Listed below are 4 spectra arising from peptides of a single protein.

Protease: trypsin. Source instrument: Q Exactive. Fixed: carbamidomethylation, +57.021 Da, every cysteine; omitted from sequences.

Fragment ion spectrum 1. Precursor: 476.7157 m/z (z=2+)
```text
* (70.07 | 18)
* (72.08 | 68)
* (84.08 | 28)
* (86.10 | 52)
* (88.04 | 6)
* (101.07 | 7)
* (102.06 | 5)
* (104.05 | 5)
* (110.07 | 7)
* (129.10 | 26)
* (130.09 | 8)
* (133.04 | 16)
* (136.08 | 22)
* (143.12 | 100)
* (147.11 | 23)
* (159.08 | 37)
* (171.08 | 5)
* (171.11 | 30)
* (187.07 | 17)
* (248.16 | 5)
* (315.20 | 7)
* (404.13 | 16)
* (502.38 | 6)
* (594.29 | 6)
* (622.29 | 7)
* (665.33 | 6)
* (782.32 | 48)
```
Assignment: AVCDQMTK, probability 0.95
Matched peaks:
```text
* (70.07 | 18) "none"
* (72.08 | 68) "Imm-V"
* (84.08 | 28) "Imm-K-17"
* (86.10 | 52) "none"
* (88.04 | 6) "Imm-D"
* (101.07 | 7) "Imm-Q"
* (102.06 | 5) "none"
* (104.05 | 5) "Imm-M"
* (110.07 | 7) "none"
* (129.10 | 26) "y1-18"
* (130.09 | 8) "y1-17"
* (133.04 | 16) "Imm-C(cam)"
* (136.08 | 22) "none"
* (143.12 | 100) "a2"
* (147.11 | 23) "y1"
* (159.08 | 37) "none"
* (171.08 | 5) "none"
* (171.11 | 30) "b2"
* (187.07 | 17) "none"
* (248.16 | 5) "y2"
* (315.20 | 7) "none"
* (404.13 | 16) "internal CDQ"
* (502.38 | 6) "none"
* (594.29 | 6) "none"
* (622.29 | 7) "y5"
* (665.33 | 6) "none"
* (782.32 | 48) "y6"
```

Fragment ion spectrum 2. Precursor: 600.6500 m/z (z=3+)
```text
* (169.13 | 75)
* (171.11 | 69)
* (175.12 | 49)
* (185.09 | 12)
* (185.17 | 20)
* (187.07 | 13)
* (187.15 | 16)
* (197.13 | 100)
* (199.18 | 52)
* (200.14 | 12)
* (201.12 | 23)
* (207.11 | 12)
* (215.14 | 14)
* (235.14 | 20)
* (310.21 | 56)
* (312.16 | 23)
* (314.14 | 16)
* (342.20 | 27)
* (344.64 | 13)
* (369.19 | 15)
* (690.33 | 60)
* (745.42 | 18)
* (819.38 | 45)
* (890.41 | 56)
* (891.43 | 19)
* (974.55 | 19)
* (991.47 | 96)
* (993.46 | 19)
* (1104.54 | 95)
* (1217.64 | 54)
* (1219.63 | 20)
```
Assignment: GITDPVIITAESSFHGR, probability 0.99
Matched peaks:
```text
* (169.13 | 75) "internal PV-28"
* (171.11 | 69) "b2"
* (175.12 | 49) "y1"
* (185.09 | 12) "none"
* (185.17 | 20) "none"
* (187.07 | 13) "none"
* (187.15 | 16) "internal IT-28"
* (197.13 | 100) "internal PV"
* (199.18 | 52) "none"
* (200.14 | 12) "none"
* (201.12 | 23) "none"
* (207.11 | 12) "none"
* (215.14 | 14) "internal IT"
* (235.14 | 20) "none"
* (310.21 | 56) "internal PVI"
* (312.16 | 23) "internal DPV"
* (314.14 | 16) "internal TDP"
* (342.20 | 27) "none"
* (344.64 | 13) "none"
* (369.19 | 15) "none"
* (690.33 | 60) "y6"
* (745.42 | 18) "none"
* (819.38 | 45) "y7"
* (890.41 | 56) "y8"
* (891.43 | 19) "none"
* (974.55 | 19) "none"
* (991.47 | 96) "y9"
* (993.46 | 19) "none"
* (1104.54 | 95) "y10"
* (1217.64 | 54) "y11"
* (1219.63 | 20) "none"
```

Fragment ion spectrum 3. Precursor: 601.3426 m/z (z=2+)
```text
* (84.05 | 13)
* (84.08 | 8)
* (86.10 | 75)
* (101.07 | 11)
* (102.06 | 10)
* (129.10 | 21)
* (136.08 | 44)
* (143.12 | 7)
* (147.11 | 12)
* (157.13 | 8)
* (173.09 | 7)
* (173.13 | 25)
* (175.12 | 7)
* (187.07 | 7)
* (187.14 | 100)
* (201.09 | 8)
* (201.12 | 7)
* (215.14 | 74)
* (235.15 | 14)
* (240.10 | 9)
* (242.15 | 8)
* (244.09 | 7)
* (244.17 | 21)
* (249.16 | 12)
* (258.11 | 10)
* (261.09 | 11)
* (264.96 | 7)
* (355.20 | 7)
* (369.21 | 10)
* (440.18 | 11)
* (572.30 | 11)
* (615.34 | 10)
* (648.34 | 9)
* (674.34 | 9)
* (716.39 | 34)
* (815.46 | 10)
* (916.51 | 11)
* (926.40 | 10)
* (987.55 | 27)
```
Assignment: TLATVTATAQPK, probability 0.99
Matched peaks:
```text
* (84.05 | 13) "Imm-Q-17"
* (84.08 | 8) "Imm-K-17"
* (86.10 | 75) "Imm-L/I"
* (101.07 | 11) "Imm-Q"
* (102.06 | 10) "none"
* (129.10 | 21) "y1-18"
* (136.08 | 44) "none"
* (143.12 | 7) "none"
* (147.11 | 12) "y1"
* (157.13 | 8) "none"
* (173.09 | 7) "internal AT"
* (173.13 | 25) "internal TV-28"
* (175.12 | 7) "none"
* (187.07 | 7) "none"
* (187.14 | 100) "a2"
* (201.09 | 8) "none"
* (201.12 | 7) "internal TV"
* (215.14 | 74) "b2"
* (235.15 | 14) "none"
* (240.10 | 9) "none"
* (242.15 | 8) "none"
* (244.09 | 7) "none"
* (244.17 | 21) "y2"
* (249.16 | 12) "none"
* (258.11 | 10) "none"
* (261.09 | 11) "none"
* (264.96 | 7) "none"
* (355.20 | 7) "y3-17"
* (369.21 | 10) "b4-18"
* (440.18 | 11) "none"
* (572.30 | 11) "none"
* (615.34 | 10) "y6"
* (648.34 | 9) "none"
* (674.34 | 9) "none"
* (716.39 | 34) "y7"
* (815.46 | 10) "y8"
* (916.51 | 11) "y9"
* (926.40 | 10) "none"
* (987.55 | 27) "y10"
```

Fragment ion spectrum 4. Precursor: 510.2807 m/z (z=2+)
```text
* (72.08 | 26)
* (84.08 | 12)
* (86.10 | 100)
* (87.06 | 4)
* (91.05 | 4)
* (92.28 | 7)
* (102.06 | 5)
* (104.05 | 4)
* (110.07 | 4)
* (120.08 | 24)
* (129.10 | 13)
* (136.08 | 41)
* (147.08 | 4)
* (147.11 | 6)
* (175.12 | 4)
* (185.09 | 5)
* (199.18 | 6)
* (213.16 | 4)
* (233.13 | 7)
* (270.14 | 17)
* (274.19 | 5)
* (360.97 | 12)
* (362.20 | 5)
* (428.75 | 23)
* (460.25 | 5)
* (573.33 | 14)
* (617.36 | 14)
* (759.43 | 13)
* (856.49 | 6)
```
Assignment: YPSVLGEVR, probability 0.99
Matched peaks:
```text
* (72.08 | 26) "Imm-V"
* (84.08 | 12) "none"
* (86.10 | 100) "Imm-L/I"
* (87.06 | 4) "none"
* (91.05 | 4) "none"
* (92.28 | 7) "none"
* (102.06 | 5) "Imm-E"
* (104.05 | 4) "none"
* (110.07 | 4) "none"
* (120.08 | 24) "none"
* (129.10 | 13) "none"
* (136.08 | 41) "Imm-Y"
* (147.08 | 4) "none"
* (147.11 | 6) "none"
* (175.12 | 4) "y1"
* (185.09 | 5) "internal PS"
* (199.18 | 6) "none"
* (213.16 | 4) "internal VL"
* (233.13 | 7) "a2"
* (270.14 | 17) "none"
* (274.19 | 5) "y2"
* (360.97 | 12) "none"
* (362.20 | 5) "none"
* (428.75 | 23) "y8^2+"
* (460.25 | 5) "y4"
* (573.33 | 14) "y5"
* (617.36 | 14) "none"
* (759.43 | 13) "y7"
* (856.49 | 6) "y8"
```

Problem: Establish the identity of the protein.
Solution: acetylornithine transaminase (THAPSDRAFT_270136, B8CGH5, Thalassiosira pseudonana).

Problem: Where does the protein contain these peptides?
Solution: AVCDQMTK (122-129), GITDPVIITAESSFHGR (183-199), TLATVTATAQPK (200-211), YPSVLGEVR (402-410).

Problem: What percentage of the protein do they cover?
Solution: Coverage by residue: 46 of 479 (10%).